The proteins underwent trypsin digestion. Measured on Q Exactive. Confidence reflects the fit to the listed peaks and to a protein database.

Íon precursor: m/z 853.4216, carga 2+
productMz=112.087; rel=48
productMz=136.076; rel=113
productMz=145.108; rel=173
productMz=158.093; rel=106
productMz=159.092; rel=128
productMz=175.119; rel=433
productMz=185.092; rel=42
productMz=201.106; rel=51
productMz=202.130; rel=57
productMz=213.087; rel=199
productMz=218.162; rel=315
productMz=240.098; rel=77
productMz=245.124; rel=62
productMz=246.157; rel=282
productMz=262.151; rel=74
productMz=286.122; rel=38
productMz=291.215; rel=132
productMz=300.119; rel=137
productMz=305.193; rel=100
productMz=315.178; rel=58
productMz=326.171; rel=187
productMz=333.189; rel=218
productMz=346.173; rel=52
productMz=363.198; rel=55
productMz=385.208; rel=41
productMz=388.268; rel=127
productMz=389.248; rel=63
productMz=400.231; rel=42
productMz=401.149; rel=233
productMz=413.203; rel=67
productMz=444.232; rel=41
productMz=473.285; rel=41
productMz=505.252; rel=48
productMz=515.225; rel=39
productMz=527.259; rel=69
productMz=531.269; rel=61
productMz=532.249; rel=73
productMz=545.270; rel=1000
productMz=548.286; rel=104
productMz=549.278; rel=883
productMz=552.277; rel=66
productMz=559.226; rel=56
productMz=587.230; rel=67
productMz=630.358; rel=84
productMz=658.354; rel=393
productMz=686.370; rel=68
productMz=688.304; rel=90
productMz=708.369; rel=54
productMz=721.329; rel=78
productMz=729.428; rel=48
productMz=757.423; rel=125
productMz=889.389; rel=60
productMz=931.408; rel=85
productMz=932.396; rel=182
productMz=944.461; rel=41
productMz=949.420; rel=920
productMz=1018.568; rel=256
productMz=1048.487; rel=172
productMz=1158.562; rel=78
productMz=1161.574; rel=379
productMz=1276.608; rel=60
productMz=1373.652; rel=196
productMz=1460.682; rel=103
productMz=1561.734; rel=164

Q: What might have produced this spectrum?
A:
1. (itraq4)-TSPDLVPMGDWTSR - very high, 99%

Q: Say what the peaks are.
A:
y1: 175.119
y2: 262.151
y3: 363.198
y4: 549.278
y6: 721.329
y8: 949.420
y9: 1048.487
y10: 1161.574
y11: 1276.608
y12: 1373.652
y13: 1460.682
b1: 246.157
b2: 333.189
b4: 545.270
b5: 658.354
b6: 757.423
y1-NH3: 158.093
y2-NH3: 245.124
y3-NH3: 346.173
y4-H2O: 531.269
y4-NH3: 532.249
y8-H2O: 931.408
y8-NH3: 932.396
b2-H2O: 315.178
b4-H2O: 527.259
a1: 218.162
a2: 305.193
a5: 630.358
a6: 729.428
int. SP: 185.092
int. PD: 213.087
int. PMG: 286.122
int. SPD: 300.119
int. PDL: 326.171
int. PMGD: 401.149
int. SPDL: 413.203
int. PMGDW: 587.230
imm(R-NH3): 112.087
imm(W): 159.092
cleaved tag: 145.108

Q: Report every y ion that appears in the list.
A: y1, y2, y3, y4, y6, y8, y9, y10, y11, y12 and y13.

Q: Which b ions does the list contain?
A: b1, b2, b4, b5 and b6.

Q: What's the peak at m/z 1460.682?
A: The ion y13 gives the peak at m/z 1460.682; it corresponds to the last 13 residues (SPDLVPMGDWTSR), charge 1+.